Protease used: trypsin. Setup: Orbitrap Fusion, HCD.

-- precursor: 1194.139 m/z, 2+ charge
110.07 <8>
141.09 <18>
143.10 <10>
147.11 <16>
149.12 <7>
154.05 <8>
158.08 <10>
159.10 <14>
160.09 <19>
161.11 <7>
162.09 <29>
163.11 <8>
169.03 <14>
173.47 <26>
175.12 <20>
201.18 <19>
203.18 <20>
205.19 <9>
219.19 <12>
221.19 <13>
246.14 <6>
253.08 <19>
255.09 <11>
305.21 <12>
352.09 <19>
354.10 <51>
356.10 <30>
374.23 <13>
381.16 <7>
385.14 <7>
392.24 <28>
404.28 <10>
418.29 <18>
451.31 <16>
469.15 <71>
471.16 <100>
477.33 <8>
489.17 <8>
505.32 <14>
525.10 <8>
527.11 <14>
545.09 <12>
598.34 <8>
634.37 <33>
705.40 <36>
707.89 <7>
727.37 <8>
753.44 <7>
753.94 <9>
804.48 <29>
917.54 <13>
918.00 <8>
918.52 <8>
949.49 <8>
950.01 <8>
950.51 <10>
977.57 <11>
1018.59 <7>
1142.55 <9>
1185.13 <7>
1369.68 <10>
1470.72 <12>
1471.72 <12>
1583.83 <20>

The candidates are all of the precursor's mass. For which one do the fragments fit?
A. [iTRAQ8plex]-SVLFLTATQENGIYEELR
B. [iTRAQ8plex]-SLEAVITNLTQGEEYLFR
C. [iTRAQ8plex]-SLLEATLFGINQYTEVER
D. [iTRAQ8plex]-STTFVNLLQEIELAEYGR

B. Matched b and y ion counts: 2 for A, 12 for B, 3 for C and 3 for D.

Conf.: 99%
Peaks accounted for: 705.40 -> b4, 634.37 -> b3, 804.48 -> b5, 392.24 -> b1, 1583.83 -> y13, 175.12 -> y1, 505.32 -> b2, 1471.72 -> y12 isotope, 1470.72 -> y12, 1369.68 -> y11, 1142.55 -> y9, 727.37 -> y5, 477.33 -> a2, 598.34 -> y4, 1185.13 -> precursor-H2O^2